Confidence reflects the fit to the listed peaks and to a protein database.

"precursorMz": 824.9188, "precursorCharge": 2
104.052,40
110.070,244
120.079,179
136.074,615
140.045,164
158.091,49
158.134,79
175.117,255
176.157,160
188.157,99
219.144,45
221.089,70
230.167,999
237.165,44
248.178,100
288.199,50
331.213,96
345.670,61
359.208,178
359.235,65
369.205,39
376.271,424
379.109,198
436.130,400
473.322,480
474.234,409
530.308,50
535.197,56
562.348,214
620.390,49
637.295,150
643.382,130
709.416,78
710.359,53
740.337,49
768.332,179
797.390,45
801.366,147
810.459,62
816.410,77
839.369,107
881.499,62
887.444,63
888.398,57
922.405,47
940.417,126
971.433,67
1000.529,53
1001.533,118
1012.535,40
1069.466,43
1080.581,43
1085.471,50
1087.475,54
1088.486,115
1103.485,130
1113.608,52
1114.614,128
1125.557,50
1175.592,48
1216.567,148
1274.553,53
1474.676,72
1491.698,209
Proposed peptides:
#1 [+229.1629]-EDYMATFWK[+229.1629] - very strong
Modifications: a TMT 6/10/11-plex tag on the N-terminus and a TMT 6/10/11-plex tag on K9 | Molecular formula: C72[13C]8H115N13[15N]2O20S | Theoretical neutral mass: 1647.8373 Da | Precursor mass error: -8.6 ppm | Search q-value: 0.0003 | Taxon: Nematostella vectensis | Precursor neutral mass: 1647.823 Da
Explained peaks: y1 376.271, y2 562.348, y3 709.416, y4 810.459, y5 881.499, y6 1012.535, y7 1175.592, b1 359.208, b2 474.234, b3 637.295, b4 768.332, b5 839.369, b6 940.417, b7 1087.475, b6-H2O 922.405, b7-H2O 1069.466, a1 331.213, a4 740.337, parent-NH3²⁺ 816.410, immonium M 104.052, immonium F 120.079, immonium Y 136.074, cleaved tag 230.167

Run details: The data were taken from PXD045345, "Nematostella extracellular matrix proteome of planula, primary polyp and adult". Species of origin: Nematostella vectensis. Sample details: material: decellularized mesoglea (extracellular matrix). Protease for the digest: trypsin. The mass spectrometer used for acquisition was Q Exactive.